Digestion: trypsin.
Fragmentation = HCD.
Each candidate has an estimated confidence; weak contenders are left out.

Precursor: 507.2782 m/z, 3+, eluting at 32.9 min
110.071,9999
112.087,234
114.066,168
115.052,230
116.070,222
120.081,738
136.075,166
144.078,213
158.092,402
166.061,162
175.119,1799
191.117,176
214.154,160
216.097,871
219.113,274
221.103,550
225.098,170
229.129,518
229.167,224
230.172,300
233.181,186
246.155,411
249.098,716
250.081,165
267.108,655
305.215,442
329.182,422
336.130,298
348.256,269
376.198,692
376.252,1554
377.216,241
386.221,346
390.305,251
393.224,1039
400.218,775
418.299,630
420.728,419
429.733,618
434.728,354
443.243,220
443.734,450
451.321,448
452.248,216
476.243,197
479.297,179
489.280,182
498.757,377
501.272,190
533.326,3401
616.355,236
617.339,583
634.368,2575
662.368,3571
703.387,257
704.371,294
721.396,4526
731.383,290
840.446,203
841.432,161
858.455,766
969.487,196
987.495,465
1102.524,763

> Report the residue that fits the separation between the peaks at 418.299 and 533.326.
Measured gap 115.027 versus residue mass 115.027: a match to aspartate (D).

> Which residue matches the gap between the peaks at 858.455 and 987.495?
A residue mass of 129.043, that of glutamate (E), matches the observed gap of 129.040.

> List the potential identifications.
{"[TMTpro]-LDEHSQIFAR": 0.99}

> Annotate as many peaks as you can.
110.07 = H immonium; 112.09 = R-NH3 immonium; 120.08 = F immonium; 158.09 = y1-NH3; 175.12 = y1; 191.12 = int(FA-CO); 216.10 = int(SQ); 219.11 = int(FA); 225.10 = int(HS); 229.13 = y2-NH3; 246.16 = y2; 249.10 = int(EH-H2O); 267.11 = int(EH); 305.22 = tag ion; 329.18 = int(SQI); 376.20 = y3-NH3; 390.31 = a1; 393.22 = y3; 400.22 = b4 2+; 418.30 = b1; 420.73 = y7-H2O 2+; 429.73 = y7 2+; 434.73 = b5-H2O 2+; 443.73 = b5 2+; 489.28 = y4-NH3; 498.76 = b6-H2O 2+; 501.27 = precursor-H2O 3+; 533.33 = b2; 617.34 = y5-NH3; 634.37 = y5; 662.37 = b3; 703.39 = y6-H2O; 704.37 = y6-NH3; 721.40 = y6; 840.45 = y7-H2O; 841.43 = y7-NH3; 858.46 = y7; 969.49 = y8-H2O; 987.50 = y8; 1102.52 = y9

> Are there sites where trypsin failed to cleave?
No site was missed.

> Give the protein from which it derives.
TIR domain-containing adapter molecule 1 (TICAM1, Q8IUC6), residues 513 to 522.

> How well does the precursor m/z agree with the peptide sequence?
Expected m/z 507.2778; deviation +0.8 ppm.